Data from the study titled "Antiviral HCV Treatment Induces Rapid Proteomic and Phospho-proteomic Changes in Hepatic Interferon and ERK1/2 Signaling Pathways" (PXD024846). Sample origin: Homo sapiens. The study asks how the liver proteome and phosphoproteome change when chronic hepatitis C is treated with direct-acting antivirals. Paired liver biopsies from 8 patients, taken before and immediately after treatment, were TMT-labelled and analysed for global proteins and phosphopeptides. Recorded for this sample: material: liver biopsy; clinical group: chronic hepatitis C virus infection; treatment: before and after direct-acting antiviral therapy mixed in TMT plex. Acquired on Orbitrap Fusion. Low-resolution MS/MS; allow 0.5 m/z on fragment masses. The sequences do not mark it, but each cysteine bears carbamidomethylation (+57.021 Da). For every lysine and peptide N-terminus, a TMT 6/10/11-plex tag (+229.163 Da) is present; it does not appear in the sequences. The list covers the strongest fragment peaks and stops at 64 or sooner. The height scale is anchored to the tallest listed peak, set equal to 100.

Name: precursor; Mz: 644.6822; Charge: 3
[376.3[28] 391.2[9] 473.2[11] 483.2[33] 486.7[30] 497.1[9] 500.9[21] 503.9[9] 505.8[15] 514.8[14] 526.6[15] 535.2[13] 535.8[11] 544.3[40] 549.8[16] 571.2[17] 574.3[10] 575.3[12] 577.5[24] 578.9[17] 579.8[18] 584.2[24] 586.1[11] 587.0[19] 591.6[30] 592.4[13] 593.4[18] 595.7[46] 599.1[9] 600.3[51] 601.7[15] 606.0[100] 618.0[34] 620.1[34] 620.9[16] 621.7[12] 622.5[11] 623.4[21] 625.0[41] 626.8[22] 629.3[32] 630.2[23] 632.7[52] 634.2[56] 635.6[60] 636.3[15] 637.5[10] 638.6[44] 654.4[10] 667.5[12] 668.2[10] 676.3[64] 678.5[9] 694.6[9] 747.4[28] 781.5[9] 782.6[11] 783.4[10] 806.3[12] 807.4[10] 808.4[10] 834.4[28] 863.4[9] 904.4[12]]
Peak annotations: y1 = 376.3, b3-H3PO4 = 483.2, y7^2 = 486.7, y8^2 = 514.8, b9-H3PO4^2 = 544.3, b8^2 = 549.8, y9^2 = 571.2, b9^2 = 593.4, b11-H3PO4^2 = 629.3, y4 = 634.2, parent-H2O^3 = 638.6, y11^2 = 676.3, b11^2 = 678.5, y5 = 747.4, y13^2 = 808.4, y6 = 834.4, b7-H3PO4 = 863.4, b6 = 904.4
Sequence: SPS(+79.97)PLLGHSLGNSK (confidence 0.80); alternatively S(+79.97)PSPLLGHSLGNSK (confidence 0.20)
Too few site-determining ions to place the modification firmly.
Organism: Homo sapiens